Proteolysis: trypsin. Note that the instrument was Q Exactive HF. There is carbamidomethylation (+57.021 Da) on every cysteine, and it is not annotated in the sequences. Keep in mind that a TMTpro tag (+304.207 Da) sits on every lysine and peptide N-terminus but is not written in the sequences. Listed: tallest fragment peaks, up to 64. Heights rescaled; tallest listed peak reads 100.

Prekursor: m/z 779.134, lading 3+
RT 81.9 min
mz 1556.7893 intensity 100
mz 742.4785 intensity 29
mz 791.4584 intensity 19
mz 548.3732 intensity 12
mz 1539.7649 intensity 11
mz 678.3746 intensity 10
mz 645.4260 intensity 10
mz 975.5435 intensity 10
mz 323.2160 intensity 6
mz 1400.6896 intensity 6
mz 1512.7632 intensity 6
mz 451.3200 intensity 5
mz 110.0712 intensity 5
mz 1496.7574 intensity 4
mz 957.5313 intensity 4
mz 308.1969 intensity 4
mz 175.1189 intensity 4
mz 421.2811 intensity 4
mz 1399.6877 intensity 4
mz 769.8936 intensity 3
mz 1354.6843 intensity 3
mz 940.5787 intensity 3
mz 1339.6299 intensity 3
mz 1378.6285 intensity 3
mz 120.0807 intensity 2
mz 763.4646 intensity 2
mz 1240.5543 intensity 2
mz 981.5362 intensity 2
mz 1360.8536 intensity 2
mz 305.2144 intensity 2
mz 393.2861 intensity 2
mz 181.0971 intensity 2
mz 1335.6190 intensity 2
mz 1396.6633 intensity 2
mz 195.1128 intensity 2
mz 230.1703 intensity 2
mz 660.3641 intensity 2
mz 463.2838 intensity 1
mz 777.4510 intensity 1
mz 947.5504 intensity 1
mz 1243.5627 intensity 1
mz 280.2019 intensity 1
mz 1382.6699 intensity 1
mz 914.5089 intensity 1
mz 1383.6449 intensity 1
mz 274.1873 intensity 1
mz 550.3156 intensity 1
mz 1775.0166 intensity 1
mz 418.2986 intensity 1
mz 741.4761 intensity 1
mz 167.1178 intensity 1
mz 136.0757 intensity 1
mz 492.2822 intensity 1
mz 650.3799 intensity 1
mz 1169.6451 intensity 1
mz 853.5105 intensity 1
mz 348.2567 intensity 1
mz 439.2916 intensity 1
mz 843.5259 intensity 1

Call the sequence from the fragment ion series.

Precursor neutral mass is 2334.380 Da (m/z 779.134, charge state 3+).

Here is the y series, read from the C-terminus and starting from water plus a proton (19.018):
y1 451.3200: +432.3022 = K(+304.21)
y2 548.3732: +97.0532 = P
y3 645.4260: +97.0528 = P
y4 742.4785: +97.0525 = P
y5 843.5259: +101.0474 = T
y6 940.5787: +97.0528 = P
y ion 1360.8536: +420.2749 = unidentified residues
From the end of the y ladder to the whole peptide (MH+): 974.53 = unidentified residues

b ladder from the N-terminus, baseline proton = 1.007:
b2 463.2838: +462.2765 = a mass that would fit A + S, or G + T, after taking off the terminal +304.21
b3 550.3156: +87.0318 = S
b4 678.3746: +128.0590 = Q
b5 791.4584: +113.0838 = L/I
b7 975.5435: +184.0851 = a mass that would fit P + S
b9 1169.6451: +194.1016 = a mass that would fit P + P

b 1169.6451 plus y 940.5787 differs from the neutral mass plus two protons by 226.17 = a mass that would fit L/I + L/I

Reading, N- to C-terminus: {462.2765}SQL{184.0851}{194.1016}{226.17}PTPPPK (unresolved stretches are given as masses). Mass does not tell L from I, so L stands for either.

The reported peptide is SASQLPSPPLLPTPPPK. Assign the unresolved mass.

- [+304.2071]-SA: calculated 462.276, observed 462.2765
- PS: calculated 184.085, observed 184.0851
- PP: calculated 194.106, observed 194.1016
- LL: calculated 226.168, observed 226.17
Peptide mass: 2334.381 Da (calculated).

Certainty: very high
Explained peaks: tag ion at 305.2144, int. PPL at 308.1969, y3^2 at 323.2160, int. PPLL at 421.2811, y1 at 451.3200, b2 at 463.2838, int. PSPPL at 492.2822, y2 at 548.3732, b3 at 550.3156, y3 at 645.4260, a4 at 650.3799, b4-H2O at 660.3641, b4 at 678.3746, y4 at 742.4785, a5 at 763.4646, b5 at 791.4584, y5 at 843.5259, y6 at 940.5787, a7 at 947.5504, b7-H2O at 957.5313, b7 at 975.5435, b9 at 1169.6451, y10 at 1360.8536